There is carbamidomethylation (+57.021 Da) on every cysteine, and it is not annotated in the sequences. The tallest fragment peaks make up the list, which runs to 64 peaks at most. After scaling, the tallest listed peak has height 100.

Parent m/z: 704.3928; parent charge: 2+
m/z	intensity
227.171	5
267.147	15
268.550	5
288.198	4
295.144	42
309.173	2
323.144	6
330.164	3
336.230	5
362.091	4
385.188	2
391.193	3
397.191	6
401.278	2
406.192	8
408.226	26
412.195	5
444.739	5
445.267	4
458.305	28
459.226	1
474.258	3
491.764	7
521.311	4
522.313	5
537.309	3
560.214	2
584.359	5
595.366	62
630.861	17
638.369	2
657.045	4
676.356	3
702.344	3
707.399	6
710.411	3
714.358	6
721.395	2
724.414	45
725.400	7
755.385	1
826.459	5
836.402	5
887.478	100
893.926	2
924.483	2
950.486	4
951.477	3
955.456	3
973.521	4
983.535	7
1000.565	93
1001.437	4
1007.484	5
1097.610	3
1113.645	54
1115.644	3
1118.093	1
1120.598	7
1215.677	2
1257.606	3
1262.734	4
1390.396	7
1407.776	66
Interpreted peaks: y2 +LR (288.198) | y4 +GL (458.305) | y5 +H (595.366) | y6 +E (724.414) | y7 +Y (887.478) | y8 +L (1000.565) | y9 +I (1113.645) | y10²⁺ +F (630.861) | b2 +FF (295.144) | b3 +I (408.226) | b4 +L (521.311) | b7 +YEH (950.486) | b8 +G (1007.484) | b9 +L (1120.598) | y8-NH3 (983.535) | b10-H2O (1215.677) | a2 (267.147) | p (1407.776) | FILY internal (537.309)
Best candidate: FFILYEHGLLR
Confidence: 0.99
Modifications: none | Chemical formula: C70H102N16O15 | Mass error: -0.0 ppm | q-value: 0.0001 | Species: Homo sapiens | Neutral mass: 1406.771 Da | Residues whose order the peaks leave open: L10-R11

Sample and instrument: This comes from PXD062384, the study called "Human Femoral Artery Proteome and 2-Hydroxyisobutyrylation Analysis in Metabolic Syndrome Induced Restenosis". The sample was taken from Homo sapiens. Digestion: trypsin. The spectra were recorded on timsTOF Pro. Fragment peaks have been charge-reduced to 1+ wherever their charge could be determined.